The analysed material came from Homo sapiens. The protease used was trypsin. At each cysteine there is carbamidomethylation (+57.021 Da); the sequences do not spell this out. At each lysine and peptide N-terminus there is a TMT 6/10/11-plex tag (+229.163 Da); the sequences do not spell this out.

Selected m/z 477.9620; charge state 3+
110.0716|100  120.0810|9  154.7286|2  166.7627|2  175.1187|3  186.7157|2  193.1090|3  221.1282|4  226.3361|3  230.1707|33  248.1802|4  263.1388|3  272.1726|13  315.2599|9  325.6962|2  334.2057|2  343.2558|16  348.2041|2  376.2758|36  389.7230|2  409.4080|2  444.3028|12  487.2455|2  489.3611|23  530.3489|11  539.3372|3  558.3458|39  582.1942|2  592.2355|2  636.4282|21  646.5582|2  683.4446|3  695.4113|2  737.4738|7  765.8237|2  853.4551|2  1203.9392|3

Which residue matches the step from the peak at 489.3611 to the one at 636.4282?
Difference 147.0671, in line with phenylalanine (F) (residue mass 147.0684).

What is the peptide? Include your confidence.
{"LTNHTFIK": "confident"}

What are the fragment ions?
110.0716 is immonium H; 120.0810 is immonium F; 230.1707 is intact tag; 315.2599 is a1; 343.2558 is b1; 348.2041 is b4(2+); 376.2758 is y1; 389.7230 is b5-H2O(2+); 444.3028 is b2; 489.3611 is y2; 530.3489 is a3; 558.3458 is b3; 636.4282 is y3; 695.4113 is b4; 737.4738 is y4